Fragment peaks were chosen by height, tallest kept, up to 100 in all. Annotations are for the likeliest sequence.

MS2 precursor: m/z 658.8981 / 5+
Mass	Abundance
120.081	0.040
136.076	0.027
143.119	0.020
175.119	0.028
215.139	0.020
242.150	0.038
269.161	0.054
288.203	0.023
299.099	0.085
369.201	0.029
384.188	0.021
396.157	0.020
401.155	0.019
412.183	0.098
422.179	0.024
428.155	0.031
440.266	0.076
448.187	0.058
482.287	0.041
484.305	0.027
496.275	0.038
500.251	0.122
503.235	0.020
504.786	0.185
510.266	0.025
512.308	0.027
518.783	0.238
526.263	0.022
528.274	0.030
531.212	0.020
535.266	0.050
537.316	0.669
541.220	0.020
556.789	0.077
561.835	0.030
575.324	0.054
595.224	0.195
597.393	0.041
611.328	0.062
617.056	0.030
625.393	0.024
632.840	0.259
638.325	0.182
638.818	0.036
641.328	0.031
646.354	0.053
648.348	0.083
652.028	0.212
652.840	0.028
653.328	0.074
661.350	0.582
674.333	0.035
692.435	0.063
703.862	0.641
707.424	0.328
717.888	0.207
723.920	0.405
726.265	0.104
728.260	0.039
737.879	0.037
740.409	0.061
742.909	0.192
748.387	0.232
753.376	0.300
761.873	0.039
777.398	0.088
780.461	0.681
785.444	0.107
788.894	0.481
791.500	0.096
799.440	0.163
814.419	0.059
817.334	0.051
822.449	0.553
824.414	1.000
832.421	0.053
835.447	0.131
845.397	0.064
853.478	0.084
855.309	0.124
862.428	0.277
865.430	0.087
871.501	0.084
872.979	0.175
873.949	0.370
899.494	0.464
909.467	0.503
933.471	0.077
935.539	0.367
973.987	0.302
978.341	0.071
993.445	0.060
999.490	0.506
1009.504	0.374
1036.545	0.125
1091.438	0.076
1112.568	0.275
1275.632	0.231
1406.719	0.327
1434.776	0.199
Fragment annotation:
- 175.12: y1 +R
- 369.20: y3 +HG
- 482.29: y4 +L
- 611.33: y5 +E
- 748.39: y6 +H
- 862.43: y7 +N
- 999.49: y8 +H
- 500.25: y8 2+
- 1112.57: y9 +L
- 556.79: y9 2+
- 1275.63: y10 +Y
- 638.33: y10 2+
- 753.38: y12 2+ +VM
- 788.89: y13 2+ +A
- 526.26: y13 3+
- 824.41: y14 2+ +A
- 873.95: y15 2+ +V
- 909.47: y16 2+ +A
- 973.99: y17 2+ +E
- 1009.50: y18 2+ +A
- 448.19: b4
- 595.22: b5 +M[Oxidation]
- 726.27: b6 +M
- 855.31: b7 +E
- 845.40: y7-NH3
- 865.43: y15-NH3 2+
- 384.19: b4-CH4SO
- 242.15: internal AVA
- 136.08: immonium Y
Peptide: TQM[Oxidation]AM[Oxidation]MEMGTEAEAVAAVMYLHNHELHGR
Reliability: strong, 90%
Also possible: TQM[Oxidation]AMM[Oxidation]EMGTEAEAVAAVMYLHNHELHGR (very weak, 5%)
The fragments leave the site open.
PTMs: oxidation on M3 and oxidation on M5 | Formula: C136H216N40O45S5 | Theoretical neutral mass: 3289.4447 Da | Mass error: +2.9 ppm | Bond coverage: 20 of 28 | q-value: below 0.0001 | Protein match: Polypyrimidine track-binding protein, putative (BN1205_084070, B9PTG9) | Taxon: Toxoplasma gondii | Neutral mass: 3289.454 Da | Order not shown by the fragments: T1-A4, M8-E11, V18-M19, H27-G28

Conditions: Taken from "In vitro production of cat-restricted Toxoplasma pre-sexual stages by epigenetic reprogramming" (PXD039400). The study covers Homo sapiens and Toxoplasma gondii RH. Sample details: strain: RH AP2XII-1 mAID / AP2XI-2 mAID; material: infected human foreskin fibroblast cells; genotype: AP2XII-1 and AP2XI-2 conditional double knockdown (auxin-inducible degron); treatment: indole-3-acetic acid (AP2 depletion); time: 48 h; medium: DMEM with 10% fetal bovine serum. Proteolysis was carried out with trypsin. The data come from Q Exactive HF.